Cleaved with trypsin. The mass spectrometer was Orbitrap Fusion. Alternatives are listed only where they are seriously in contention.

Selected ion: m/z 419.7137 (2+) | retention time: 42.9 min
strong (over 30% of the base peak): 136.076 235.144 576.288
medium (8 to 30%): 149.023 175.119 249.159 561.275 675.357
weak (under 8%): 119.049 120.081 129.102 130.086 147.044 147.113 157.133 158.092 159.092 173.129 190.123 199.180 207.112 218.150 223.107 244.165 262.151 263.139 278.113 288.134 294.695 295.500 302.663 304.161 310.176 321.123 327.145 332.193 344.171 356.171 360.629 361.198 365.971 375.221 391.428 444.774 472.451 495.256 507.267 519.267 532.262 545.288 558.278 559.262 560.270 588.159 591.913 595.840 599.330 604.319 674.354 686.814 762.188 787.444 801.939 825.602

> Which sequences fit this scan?
- YVGGTWR (99%)

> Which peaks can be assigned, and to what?
136.076 imm(Y)
158.092 y1-NH3
159.092 imm(W)
175.119 y1
235.144 a2
263.139 b2
288.134 TW internal
344.171 y2-NH3
361.198 y2
519.267 y4
558.278 y5-H2O
559.262 y5-NH3
576.288 y5
675.357 y6